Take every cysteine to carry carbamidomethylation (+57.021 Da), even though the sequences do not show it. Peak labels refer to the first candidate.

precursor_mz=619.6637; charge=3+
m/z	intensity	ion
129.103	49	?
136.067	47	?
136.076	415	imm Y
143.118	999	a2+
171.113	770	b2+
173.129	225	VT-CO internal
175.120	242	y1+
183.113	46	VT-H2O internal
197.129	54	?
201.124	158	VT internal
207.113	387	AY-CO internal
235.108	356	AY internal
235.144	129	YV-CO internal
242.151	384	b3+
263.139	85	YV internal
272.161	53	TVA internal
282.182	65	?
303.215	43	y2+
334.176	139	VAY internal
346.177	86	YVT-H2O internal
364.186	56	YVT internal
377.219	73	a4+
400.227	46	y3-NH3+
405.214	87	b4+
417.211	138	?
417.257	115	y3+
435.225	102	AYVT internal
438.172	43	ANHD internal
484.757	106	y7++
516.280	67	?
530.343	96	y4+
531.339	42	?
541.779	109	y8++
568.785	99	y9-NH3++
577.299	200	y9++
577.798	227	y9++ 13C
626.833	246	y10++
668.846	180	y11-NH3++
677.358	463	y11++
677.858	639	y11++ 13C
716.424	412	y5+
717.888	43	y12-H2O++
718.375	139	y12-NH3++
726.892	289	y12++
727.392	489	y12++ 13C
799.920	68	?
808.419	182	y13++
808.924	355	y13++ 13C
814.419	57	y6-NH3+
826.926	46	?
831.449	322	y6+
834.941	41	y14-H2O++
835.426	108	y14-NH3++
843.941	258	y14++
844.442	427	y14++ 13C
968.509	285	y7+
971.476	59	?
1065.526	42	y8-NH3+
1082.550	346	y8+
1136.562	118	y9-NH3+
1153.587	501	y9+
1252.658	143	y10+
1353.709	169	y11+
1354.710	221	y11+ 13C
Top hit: AVAYVTVANHDWLNKR
Confidence: 99%
PTMs: none
Chemical formula: C84H129N25O23
Theoretical neutral mass: 1855.9693 Da
Explained intensity: 95%
Bonds covered: 14 of 15
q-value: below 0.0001
Residues the ladder does not order: A1-V2

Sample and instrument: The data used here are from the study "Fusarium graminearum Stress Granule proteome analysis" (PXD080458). This one is from Fusarium graminearum. The sample: extract: stress granule-enriched fraction. The digest was prepared with trypsin. What were the spectra measured on? Q Exactive.